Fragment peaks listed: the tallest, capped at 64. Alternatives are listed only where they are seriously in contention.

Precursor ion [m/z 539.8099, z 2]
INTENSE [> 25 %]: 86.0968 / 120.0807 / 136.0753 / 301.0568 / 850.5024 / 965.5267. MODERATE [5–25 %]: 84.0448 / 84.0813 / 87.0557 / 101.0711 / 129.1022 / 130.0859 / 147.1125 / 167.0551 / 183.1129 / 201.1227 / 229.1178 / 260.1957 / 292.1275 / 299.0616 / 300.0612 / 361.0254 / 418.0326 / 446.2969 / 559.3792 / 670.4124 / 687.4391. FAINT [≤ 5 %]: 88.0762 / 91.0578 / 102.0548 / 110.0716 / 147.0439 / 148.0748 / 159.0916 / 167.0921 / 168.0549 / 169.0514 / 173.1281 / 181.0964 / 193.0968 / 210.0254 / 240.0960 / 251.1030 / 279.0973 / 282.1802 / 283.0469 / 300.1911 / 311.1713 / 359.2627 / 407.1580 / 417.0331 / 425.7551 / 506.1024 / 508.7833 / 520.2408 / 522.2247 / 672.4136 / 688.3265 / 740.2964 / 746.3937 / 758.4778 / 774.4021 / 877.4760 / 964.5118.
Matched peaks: 86.0968 Imm-L/I, 136.0753 Imm-Y, 965.5267 y8, 850.5024 y7, 201.1227 a2, 559.3792 y5, 229.1178 b2, 147.1125 y1, 446.2969 y4, 687.4391 y6, 292.1275 YQ internal, 260.1957 y2, 129.1022 y1-H2O, 130.0859 y1-NH3, 84.0813 Imm-K-NH3, 101.0711 Imm-Q, 84.0448 Imm-Q-NH3, 670.4124 y6-NH3, 425.7551 y7++, 282.1802 LSV-H2O internal, 359.2627 y3, 407.1580 DYQ internal, 300.1911 LSV internal, 251.1030 DY-CO internal, 520.2408 b4, 279.0973 DY internal
Assignment: LDYQLSVIK - firm, 99%
Mods: none | Theoretical neutral mass: 1077.6070 Da | Error: -1.6 ppm | Bond coverage: 8 of 8 | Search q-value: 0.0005 | Measured neutral mass: 1077.605 Da

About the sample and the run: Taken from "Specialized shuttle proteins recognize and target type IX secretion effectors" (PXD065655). Origin (species): Flavobacterium johnsoniae. Recorded for this sample: strain: CJ1827 (streptomycin-resistant derivative of ATCC 17061); material: cell lysate; medium: Casitone Yeast Extract (CYE); extract: anti-GFP co-immunoprecipitation after DSSO cross-linking. The protease here was trypsin. Tandem mass spectra were obtained on Q Exactive Plus. Fragments with a clear isotope pattern were recalculated as singly charged ions.